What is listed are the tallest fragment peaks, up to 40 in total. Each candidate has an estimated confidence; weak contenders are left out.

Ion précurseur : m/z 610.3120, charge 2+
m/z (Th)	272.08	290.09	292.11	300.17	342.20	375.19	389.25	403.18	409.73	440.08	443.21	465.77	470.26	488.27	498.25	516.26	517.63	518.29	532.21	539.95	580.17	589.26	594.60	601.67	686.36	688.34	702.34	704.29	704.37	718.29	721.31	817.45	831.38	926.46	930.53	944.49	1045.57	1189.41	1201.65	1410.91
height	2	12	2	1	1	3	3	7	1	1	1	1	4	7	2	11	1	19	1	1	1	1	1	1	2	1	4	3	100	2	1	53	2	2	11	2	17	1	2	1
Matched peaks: y3 389.25, y4 518.29, y5 704.37, y6 817.45, y7 930.53, y7²⁺ 465.77, y8 1045.57, b3 290.09, b4 403.18, b5 516.26, b6 702.34, b7 831.38, y5-H2O 686.36, b3-H2O 272.08, b5-H2O 498.25, b8-H2O 926.46, a4 375.19, a5 488.27, int IW 300.17, int DLI 342.20
Proposed peptide: SSDLIWEITR (0.99)
PTMs: none
Elemental formula: C54H86N14O18
Mass error: -12.3 ppm
Share of listed intensity explained: 89%
Backbone bonds with an ion: 6 of 9
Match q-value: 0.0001
Protein match: Ribosomal eL28/Mak16 domain-containing protein (PDIGIT_LOCUS6540, A0A9W4XIS7)
Measured neutral mass: 1218.609 Da
Cleavage: one end was not made by the enzyme
Order taken from the database: I8-R10

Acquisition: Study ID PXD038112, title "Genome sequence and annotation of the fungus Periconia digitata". The sample was obtained from Periconia digitata. Recorded for this sample: strain: Y3 (CNCM I-4278); material: mycelium. The peptides come from proteins digested with trypsin. Acquisition was done on timsTOF Pro.